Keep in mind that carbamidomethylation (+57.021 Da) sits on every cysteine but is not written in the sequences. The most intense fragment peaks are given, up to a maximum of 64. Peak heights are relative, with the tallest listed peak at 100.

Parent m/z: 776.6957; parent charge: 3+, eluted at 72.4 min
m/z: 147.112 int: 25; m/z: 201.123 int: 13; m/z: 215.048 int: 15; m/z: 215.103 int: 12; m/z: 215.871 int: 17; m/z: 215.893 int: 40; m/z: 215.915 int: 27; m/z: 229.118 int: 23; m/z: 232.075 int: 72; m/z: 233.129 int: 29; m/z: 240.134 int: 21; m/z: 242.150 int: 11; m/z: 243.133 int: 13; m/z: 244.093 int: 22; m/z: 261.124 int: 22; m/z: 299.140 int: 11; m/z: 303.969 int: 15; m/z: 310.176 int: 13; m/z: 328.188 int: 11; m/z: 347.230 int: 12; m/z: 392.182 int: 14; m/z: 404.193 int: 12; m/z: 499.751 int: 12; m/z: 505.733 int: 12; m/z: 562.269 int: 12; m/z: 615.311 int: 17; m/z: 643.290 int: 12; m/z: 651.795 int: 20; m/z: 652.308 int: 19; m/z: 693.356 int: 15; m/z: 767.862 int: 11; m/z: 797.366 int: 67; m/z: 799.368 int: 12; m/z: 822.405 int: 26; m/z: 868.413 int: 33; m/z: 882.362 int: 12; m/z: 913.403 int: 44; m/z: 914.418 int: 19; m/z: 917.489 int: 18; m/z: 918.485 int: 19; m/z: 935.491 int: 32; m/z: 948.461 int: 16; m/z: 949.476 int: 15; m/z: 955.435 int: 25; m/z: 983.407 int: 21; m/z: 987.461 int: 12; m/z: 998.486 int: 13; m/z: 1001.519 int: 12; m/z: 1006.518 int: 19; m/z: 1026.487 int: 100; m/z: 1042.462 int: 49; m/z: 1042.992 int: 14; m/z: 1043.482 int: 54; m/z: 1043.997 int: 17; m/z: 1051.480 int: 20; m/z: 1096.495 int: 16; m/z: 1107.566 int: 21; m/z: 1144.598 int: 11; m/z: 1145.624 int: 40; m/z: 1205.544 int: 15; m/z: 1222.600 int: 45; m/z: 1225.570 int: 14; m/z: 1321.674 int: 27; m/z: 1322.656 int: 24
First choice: IDFVAHDDIPYSSAGSDDIYK (0.98)
Elemental formula: C104H150N24O37
Theoretical neutral mass: 2327.0594 Da
Mass error: +2.5 ppm
Explained intensity: 29%
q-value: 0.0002
Protein match: choline-phosphate cytidylyltransferase (PCYT1B, A0AAA9SPG8)
Protein positions: 163-183
Neutral mass: 2327.065 Da
Annotated peaks:
147.11 y1
310.18 y2
797.37 y7
955.44 y9
1042.46 y10
651.80 y12^2
229.12 b2
913.40 b8
1026.49 b9
562.27 b10^2
201.12 a2
998.49 a9
392.18 int DIY
Probable co-eluting peptide: ACVDTALENMTSLK, 2+, precursor 776.87. Ions: b2 232.08, y3 347.23, y6 693.36, y7 822.41, y8 935.49, y9 1006.52, y10 1107.57, y11 1222.60

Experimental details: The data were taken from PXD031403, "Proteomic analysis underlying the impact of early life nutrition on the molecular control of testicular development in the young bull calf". Sample from Bos taurus. Sample details: material: testes parenchyma. Proteolysis: trypsin. For these measurements the instrument was Q Exactive and fragmentation was done by HCD.